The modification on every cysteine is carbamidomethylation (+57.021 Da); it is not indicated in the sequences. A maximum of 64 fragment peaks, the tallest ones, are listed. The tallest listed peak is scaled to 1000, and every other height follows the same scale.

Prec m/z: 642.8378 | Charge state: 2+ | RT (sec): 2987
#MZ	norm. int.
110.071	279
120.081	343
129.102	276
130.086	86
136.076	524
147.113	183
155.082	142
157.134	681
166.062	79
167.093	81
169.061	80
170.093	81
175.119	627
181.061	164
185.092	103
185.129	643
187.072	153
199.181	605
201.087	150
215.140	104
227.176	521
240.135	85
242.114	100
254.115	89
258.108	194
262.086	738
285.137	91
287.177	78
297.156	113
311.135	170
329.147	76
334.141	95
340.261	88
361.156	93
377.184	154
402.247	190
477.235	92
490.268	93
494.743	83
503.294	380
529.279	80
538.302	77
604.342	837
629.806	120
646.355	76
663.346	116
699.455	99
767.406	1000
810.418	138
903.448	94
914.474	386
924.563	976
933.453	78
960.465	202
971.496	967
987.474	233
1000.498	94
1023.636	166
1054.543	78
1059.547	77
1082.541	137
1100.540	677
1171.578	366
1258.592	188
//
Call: LAEGFYTTGAVR
Confidence: 0.90
Modified residues: none | Source protein: Myelin proteolipid protein (PLP1, P60201) | Location: 87-98 | Observed mass: 1283.661 Da | Order not shown by the fragments: G9-V11
Identified fragments: 120.08: immonium F, 136.08: immonium Y, 157.13: a2, 169.06: internal EG-H2O, 175.12: y1, 185.13: b2, 187.07: internal EG, 201.09: internal AE, 258.11: internal AEG, 334.14: internal EGF, 402.25: y4, 503.29: y5, 604.34: y6, 767.41: y7, 914.47: y8, 971.50: y9, 1100.54: y10, 1171.58: y11

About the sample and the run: Derived from Homo sapiens. The sample: clinical group: histologically normal; time: adult; material: frontal cortex; extract: basic reversed-phase peptide fractionation; method: basic reversed-phase fractionation, LTQ Orbitrap Elite; fraction: 12. Ion dissociation was performed by HCD.